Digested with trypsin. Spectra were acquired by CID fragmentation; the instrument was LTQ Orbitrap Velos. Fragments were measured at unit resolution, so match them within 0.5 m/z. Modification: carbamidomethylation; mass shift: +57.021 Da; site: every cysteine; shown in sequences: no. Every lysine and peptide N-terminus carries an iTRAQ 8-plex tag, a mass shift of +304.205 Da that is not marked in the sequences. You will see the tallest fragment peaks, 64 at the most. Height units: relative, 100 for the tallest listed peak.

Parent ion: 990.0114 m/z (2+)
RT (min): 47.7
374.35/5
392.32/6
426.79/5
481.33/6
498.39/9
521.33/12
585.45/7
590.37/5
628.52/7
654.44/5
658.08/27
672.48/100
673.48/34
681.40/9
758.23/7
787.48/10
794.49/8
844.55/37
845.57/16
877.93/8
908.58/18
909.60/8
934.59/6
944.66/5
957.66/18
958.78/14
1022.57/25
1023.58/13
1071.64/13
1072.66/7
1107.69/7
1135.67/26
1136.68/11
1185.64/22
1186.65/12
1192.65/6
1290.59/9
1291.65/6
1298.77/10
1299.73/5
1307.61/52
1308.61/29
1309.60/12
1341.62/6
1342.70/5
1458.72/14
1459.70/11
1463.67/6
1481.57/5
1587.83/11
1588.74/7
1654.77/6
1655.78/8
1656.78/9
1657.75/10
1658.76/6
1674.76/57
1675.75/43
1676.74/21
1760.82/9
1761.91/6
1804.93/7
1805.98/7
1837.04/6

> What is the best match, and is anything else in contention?
SECLNNIGDSSPLIR - 0.99

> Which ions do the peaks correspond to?
b(1)+ = 392.32 | y(4)-NH3+ = 481.33 | y(4)+ = 498.39 | b(2)+ = 521.33 | y(5)+ = 585.45 | y(6)-H2O+ = 654.44 | y(6)+ = 672.48 | y(6)+ M+1 = 673.48 | b(3)+ = 681.40 | y(7)+ = 787.48 | b(4)+ = 794.49 | y(8)+ = 844.55 | y(8)+ M+1 = 845.57 | b(5)+ = 908.58 | b(5)+ M+1 = 909.60 | y(9)+ = 957.66 | b(6)+ = 1022.57 | b(6)+ M+1 = 1023.58 | y(10)+ = 1071.64 | y(10)+ M+1 = 1072.66 | a(7)+ = 1107.69 | b(7)+ = 1135.67 | b(7)+ M+1 = 1136.68 | y(11)+ = 1185.64 | y(11)+ M+1 = 1186.65 | b(8)+ = 1192.65 | b(9)-NH3+ = 1290.59 | b(9)-NH3+ M+1 = 1291.65 | y(12)+ = 1298.77 | y(12)+ M+1 = 1299.73 | b(9)+ = 1307.61 | b(9)+ M+1 = 1308.61 | y(13)+ = 1458.72 | y(13)+ M+1 = 1459.70 | b(11)-H2O+ = 1463.67 | y(14)+ = 1587.83 | y(14)+ M+1 = 1588.74 | b(13)-NH3+ = 1674.76 | b(13)-NH3+ M+1 = 1675.75 | b(14)+ = 1804.93 | b(14)+ M+1 = 1805.98